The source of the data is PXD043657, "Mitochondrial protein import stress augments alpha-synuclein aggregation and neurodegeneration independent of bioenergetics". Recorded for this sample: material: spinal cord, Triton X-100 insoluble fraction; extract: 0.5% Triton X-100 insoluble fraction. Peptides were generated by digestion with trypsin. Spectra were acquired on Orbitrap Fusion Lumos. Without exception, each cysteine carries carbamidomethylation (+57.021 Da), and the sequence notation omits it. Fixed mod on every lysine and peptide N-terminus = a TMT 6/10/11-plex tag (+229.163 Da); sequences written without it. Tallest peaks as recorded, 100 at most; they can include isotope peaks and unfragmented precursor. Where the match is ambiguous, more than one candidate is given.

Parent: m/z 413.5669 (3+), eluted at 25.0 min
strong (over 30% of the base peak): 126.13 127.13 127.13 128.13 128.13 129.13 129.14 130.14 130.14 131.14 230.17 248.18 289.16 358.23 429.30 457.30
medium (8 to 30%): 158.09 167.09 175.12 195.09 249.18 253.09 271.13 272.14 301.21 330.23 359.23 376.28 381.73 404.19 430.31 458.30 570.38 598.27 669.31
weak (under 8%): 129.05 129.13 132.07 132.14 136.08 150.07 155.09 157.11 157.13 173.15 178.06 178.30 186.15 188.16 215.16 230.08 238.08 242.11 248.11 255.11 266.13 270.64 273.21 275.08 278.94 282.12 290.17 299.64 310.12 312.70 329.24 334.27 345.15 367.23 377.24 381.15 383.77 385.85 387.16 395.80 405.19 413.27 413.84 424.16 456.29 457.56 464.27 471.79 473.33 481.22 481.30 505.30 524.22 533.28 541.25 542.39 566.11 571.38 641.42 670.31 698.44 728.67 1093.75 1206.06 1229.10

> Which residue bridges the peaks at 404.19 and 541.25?
Difference 137.06, in line with histidine (H) (residue mass 137.06).

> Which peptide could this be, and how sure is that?
AGVLAGHDNR [high, 99%]

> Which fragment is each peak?
mz,ion
175.12,y1+
289.16,y2+
404.19,y3+
541.25,y4+
271.13,y4++
598.27,y5+
299.64,y5++
669.31,y6+
301.21,b1+
358.23,b2+
457.30,b3+
570.38,b4+
641.42,b5+
698.44,b6+
157.11,y1-H2O+
158.09,y1-NH3+
272.14,y2-NH3+
387.16,y3-NH3+
524.22,y4-NH3+
273.21,a1+
330.23,a2+
429.30,a3+
542.39,a4+
167.09,GH-CO internal
195.09,GH internal
230.08,DN internal
253.09,HD internal
266.13,AGH internal
310.12,GHD internal
381.15,AGHD internal
424.16,GHDN internal
230.17,intact tag
126.13,tag reporter
127.13,tag reporter
127.13,tag reporter
128.13,tag reporter
128.13,tag reporter
129.13,tag reporter
129.13,tag reporter
129.14,tag reporter
130.14,tag reporter
130.14,tag reporter
131.14,tag reporter
132.14,tag reporter 13C
290.17,y2+ 13C
359.23,b2+ 13C
405.19,y3+ 13C
430.31,a3+ 13C
458.30,b3+ 13C
571.38,b4+ 13C
670.31,y6+ 13C

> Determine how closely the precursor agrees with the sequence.
Taking 413.5650 as the calculated m/z, the error equals +4.7 ppm.

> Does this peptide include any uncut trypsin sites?
Zero missed sites.

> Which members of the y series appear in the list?
y1, y2, y3, y4, y5 and y6.

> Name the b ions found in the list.
b1, b2, b3, b4, b5 and b6.